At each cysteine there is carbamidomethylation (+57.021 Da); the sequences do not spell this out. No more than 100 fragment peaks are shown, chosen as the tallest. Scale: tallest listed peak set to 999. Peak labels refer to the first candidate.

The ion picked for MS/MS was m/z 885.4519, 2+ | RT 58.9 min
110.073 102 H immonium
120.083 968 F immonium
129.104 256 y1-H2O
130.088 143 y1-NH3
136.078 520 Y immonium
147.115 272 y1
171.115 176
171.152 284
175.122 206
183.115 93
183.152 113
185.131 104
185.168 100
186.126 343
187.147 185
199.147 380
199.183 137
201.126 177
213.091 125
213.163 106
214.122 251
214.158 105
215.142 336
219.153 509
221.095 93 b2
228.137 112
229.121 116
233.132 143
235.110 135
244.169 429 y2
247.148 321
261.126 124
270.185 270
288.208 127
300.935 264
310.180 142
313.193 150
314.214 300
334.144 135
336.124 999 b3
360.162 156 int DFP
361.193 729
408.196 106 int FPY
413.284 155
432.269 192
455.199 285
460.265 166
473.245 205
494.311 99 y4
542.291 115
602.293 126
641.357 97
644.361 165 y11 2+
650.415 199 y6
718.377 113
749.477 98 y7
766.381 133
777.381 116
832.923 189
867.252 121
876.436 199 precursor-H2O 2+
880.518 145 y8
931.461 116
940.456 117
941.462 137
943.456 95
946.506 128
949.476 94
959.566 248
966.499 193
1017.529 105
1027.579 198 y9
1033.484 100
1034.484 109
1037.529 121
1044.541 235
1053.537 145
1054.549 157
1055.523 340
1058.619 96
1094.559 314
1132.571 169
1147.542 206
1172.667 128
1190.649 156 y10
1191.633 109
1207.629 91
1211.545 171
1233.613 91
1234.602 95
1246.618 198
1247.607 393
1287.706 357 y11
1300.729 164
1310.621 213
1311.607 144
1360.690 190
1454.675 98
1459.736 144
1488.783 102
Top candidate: YGDFPYFMVGVHLPK [firm]
PTMs: none
Molecular formula: C87H120N18O20S
Precursor mass error: +13.9 ppm
Explained intensity: 28%
Taxon: Brochothrix thermosphacta

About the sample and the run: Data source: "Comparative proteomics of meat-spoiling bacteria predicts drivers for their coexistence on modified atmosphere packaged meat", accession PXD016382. Enzymatic digestion was performed using trypsin. Recorded with HCD fragmentation (instrument: Q Exactive HF-X).